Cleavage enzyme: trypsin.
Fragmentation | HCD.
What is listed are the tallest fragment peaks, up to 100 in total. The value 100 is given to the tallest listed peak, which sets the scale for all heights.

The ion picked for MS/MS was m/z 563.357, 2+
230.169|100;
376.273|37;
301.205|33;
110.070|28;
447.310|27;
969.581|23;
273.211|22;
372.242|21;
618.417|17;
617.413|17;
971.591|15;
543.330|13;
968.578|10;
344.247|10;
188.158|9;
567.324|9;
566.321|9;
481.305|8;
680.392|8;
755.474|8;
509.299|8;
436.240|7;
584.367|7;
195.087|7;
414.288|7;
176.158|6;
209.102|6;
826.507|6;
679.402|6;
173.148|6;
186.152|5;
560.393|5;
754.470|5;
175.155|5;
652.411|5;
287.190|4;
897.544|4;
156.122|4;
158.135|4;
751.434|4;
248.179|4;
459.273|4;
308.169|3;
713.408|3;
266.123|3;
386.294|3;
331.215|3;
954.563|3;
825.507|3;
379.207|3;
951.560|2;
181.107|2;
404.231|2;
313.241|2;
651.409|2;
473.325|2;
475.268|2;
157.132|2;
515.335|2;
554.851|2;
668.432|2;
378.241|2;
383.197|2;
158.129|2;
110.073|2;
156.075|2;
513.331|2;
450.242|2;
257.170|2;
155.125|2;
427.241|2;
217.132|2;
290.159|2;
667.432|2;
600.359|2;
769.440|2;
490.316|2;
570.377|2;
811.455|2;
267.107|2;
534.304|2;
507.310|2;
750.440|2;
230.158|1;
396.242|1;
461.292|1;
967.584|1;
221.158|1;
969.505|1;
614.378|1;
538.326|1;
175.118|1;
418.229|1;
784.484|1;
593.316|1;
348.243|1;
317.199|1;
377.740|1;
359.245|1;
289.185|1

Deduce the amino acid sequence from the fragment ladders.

Precursor record: m/z 563.357 | charge 2+ | neutral mass 1124.699 Da.

Series: y; read from: C-terminus; start: water plus a proton (19.018):
y1 376.273: +357.255 = K(+229.16)
y2 447.310: +71.037 = A
y3 560.393: +113.083 = L/I
y4 617.413: +57.020 = G
y5 754.470: +137.057 = H
y6 825.507: +71.037 = A
From the last y ion to the whole peptide (MH+): 300.20 = A with the terminal +229.16

The b series goes from the N-terminus, and its starting value is a proton (1.007):
b1 301.205: +300.198 = A with the terminal +229.16
b2 372.242: +71.037 = A
b3 509.299: +137.057 = H
b4 566.321: +57.022 = G
b5 679.402: +113.081 = L/I
b6 750.440: +71.038 = A
The last b ion falls 357.26 short of MH+ minus water, which corresponds to K(+229.16)

We match the spectrum to (tmt)-AAHGLAK(tmt), calculated mass 1124.707 Da. The mass differences alone cannot distinguish L from I.

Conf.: 0.99
Fragment ions: 376.273 is y1 +K(tmt), 447.310 is y2 +A, 560.393 is y3 +L, 617.413 is y4 +G, 754.470 is y5 +H, 377.740 is y5^2, 825.507 is y6 +A, 301.205 is b1 +(tmt)-A, 372.242 is b2 +A, 509.299 is b3 +H, 566.321 is b4 +G, 679.402 is b5 +L, 750.440 is b6 +A, 359.245 is y1-NH3, 273.211 is a1, 344.247 is a2, 481.305 is a3, 538.326 is a4, 651.409 is a5, 266.123 is int(AHG), 308.169 is int(HGL), 379.207 is int(AHGL), 110.070 is immonium H, 230.169 is intact tag